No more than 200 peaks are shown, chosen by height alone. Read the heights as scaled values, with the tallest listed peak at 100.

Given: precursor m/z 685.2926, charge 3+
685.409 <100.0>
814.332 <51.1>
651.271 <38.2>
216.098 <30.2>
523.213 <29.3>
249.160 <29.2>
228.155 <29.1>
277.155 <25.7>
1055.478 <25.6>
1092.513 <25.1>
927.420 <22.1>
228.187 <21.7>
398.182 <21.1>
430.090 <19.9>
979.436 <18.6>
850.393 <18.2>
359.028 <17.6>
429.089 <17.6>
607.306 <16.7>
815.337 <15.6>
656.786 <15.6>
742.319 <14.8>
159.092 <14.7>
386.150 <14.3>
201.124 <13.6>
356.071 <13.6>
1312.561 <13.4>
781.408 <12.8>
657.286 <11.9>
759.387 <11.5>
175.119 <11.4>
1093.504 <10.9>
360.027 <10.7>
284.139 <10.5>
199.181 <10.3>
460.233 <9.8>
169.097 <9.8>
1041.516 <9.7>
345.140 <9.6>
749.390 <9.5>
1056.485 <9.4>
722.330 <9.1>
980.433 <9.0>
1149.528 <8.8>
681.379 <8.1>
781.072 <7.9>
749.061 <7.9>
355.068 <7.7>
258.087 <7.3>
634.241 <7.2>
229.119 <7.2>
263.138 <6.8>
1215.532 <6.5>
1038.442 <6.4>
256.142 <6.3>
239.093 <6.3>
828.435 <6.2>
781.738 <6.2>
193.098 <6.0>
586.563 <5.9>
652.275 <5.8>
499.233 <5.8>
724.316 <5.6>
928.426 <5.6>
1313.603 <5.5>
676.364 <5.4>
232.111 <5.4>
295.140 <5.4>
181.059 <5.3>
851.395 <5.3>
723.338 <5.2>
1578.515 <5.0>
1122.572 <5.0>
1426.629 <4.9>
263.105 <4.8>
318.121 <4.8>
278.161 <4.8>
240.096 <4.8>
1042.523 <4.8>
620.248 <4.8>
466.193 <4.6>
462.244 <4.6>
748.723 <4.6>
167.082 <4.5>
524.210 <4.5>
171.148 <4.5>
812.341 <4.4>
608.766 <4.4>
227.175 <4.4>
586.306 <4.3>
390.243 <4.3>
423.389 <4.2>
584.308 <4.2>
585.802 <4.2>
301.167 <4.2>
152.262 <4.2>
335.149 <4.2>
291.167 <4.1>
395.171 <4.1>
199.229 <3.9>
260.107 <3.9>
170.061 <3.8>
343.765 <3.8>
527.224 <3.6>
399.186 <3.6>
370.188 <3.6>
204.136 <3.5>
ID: SQEPWNPC[Carbamidomethyl]QLYQGMC[Carbamidomethyl]R (0.99)
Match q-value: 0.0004
Source protein: Beta-defensin (DEFB116, A0A3Q2HWY8)
Protein positions: 33-48
Stretches of unproven order: S1-Q2, P4-N6, P7-C8
Ions assigned: 159.092 imm. W, 175.119 y1+, 216.098 b2+, 318.121 y2-NH3+, 335.149 y2+, 345.140 b3+, 386.150 internal PC[Carbamidomethyl]Q, 398.182 internal PWN, 399.186 internal PWN isotope, 466.193 y3+, 499.233 internal PC[Carbamidomethyl]QL, 523.213 y4+, 527.224 internal EPWN, 634.241 y5-NH3+, 651.271 y5+, 652.275 y5+ isotope, 656.786 y10++, 657.286 y10++ isotope, 724.316 b6-H2O+, 742.319 b6+, 814.332 y6+, 815.337 y6+ isotope, 927.420 y7+, 928.426 y7+ isotope, 1038.442 y8-NH3+, 1055.478 y8+, 1056.485 y8+ isotope, 1312.561 y10+

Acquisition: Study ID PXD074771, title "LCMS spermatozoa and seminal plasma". The sample under study is from Equus caballus. Paired proteomic comparison of seminal plasma and spermatozoa fractions obtained from the same ejaculates of adult stallions. The aim is to compare abundance-based functional specialization between the two semen compartments. Sample conditions: material: spermatozoa (semen pellet). Proteins were digested with trypsin. Peptides were fragmented with HCD and the spectra were recorded on Q Exactive HF.